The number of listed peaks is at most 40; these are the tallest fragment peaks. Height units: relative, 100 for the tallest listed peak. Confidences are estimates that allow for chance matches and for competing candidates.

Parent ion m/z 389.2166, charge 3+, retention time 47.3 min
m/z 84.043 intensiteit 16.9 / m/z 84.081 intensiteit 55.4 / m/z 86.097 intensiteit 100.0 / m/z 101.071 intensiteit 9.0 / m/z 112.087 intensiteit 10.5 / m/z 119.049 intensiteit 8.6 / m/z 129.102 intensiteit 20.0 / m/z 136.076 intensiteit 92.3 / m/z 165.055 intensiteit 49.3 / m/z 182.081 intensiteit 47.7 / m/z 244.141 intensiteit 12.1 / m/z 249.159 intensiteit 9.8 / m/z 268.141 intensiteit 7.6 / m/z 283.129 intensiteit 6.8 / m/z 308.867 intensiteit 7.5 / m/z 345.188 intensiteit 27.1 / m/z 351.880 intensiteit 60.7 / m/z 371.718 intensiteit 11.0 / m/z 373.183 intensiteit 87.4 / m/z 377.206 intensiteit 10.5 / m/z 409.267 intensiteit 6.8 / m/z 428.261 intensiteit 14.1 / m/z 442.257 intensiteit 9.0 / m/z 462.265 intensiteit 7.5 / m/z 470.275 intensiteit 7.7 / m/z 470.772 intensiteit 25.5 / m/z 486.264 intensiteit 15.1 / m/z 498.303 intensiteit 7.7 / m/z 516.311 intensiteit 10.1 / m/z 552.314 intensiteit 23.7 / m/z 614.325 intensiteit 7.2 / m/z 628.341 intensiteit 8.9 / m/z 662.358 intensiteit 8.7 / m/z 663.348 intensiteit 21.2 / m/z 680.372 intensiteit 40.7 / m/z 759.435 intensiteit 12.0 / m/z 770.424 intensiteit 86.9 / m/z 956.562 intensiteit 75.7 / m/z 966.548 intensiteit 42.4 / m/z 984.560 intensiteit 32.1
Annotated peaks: 182.081 -> y1 | 283.129 -> y2 | 552.314 -> y4 | 680.372 -> y5 | 244.141 -> b2 | 373.183 -> b3 | 486.264 -> b4 | 614.325 -> b5 | 770.424 -> b6 | 442.257 -> b7(2+) | 984.560 -> b8 | 662.358 -> y5-18 | 663.348 -> y5-17 | 377.206 -> b6-17(2+) | 966.548 -> b8-18 | 345.188 -> a3 | 956.562 -> a8 | 84.043 -> E-18 immonium | 86.097 -> L/I immonium | 101.071 -> Q immonium | 112.087 -> R-17 immonium | 136.076 -> Y immonium
Top hit: RSEIQRLTY - 0.99
Modified residues: none; Elemental formula: C50H84N16O16; Calculated monoisotopic mass: 1164.6251 Da; Precursor error: +2.4 ppm; Share of listed intensity explained: 70%; Cleavages seen: 7 of 8; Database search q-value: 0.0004; From protein: NFX1-type zinc finger-containing protein 1 (ZNFX1, Q9P2E3); Position in protein: 1757-1765

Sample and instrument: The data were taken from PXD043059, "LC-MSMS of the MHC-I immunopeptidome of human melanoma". Organism(s): Homo sapiens. Conditions of this sample: extract: MHC class I immunoprecipitated peptides. The peptides were not produced by a protease digestion step. The data come from orbitrap.